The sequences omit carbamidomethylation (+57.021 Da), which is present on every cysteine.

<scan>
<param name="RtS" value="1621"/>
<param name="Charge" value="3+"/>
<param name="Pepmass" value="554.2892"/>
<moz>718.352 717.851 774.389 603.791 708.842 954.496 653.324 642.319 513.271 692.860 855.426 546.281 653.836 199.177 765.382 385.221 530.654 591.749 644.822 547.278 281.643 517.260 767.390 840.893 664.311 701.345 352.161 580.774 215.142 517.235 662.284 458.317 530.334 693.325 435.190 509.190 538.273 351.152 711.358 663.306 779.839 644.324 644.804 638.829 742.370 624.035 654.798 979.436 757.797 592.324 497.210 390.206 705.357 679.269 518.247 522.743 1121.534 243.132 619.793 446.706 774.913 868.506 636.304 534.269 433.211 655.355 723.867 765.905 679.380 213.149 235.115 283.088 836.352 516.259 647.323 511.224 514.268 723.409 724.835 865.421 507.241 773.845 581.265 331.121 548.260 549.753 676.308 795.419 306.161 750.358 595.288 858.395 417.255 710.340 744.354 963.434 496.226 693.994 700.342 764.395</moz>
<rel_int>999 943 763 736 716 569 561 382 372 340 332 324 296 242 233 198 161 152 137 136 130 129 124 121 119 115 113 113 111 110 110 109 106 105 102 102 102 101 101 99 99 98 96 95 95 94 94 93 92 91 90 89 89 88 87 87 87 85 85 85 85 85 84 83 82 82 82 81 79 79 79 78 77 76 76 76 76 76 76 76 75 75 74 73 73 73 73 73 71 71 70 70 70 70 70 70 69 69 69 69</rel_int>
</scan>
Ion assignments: {"y3 +THK": 385.22, "y5 +GA": 513.27, "y6 +E": 642.32, "y8 +NV": 855.43, "y9 +V": 954.50, "y10 2+ +H": 546.28, "y11 2+ +N[Deamidated]": 603.79, "y12 2+ +V": 653.32, "y13 2+ +E": 717.85, "y14 2+ +L": 774.39, "b12 2+": 638.83, "y11-NH3 2+": 595.29, "y12-H2O 2+": 644.32, "y12-NH3 2+": 644.82, "y13-H2O 2+": 708.84, "y14-H2O 2+": 765.38, "a2": 199.18, "LE internal": 243.13, "VN[Deamidated]H internal": 352.16, "y13 2+ isotope": 718.35}
Sequence: ILEVN[Deamidated]HVNVEGATHK
Probability: 99%
Mods: deamidation on N5 | Elemental formula: C72H117N21O24 | Calculated monoisotopic mass: 1659.8580 Da | Error: -7.4 ppm | Intensity explained: 51% | Cleavages seen: 10 of 14 | Protein: Sorting nexin-27 (SNX27, Q96L92) | Residues: 101-115 | Species: Homo sapiens

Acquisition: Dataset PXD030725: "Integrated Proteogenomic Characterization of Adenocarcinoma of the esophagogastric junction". The sample is from Homo sapiens. The sample: material: esophagogastric junction tissue. Peptides were produced with trypsin as the protease. Data were collected on autoflex.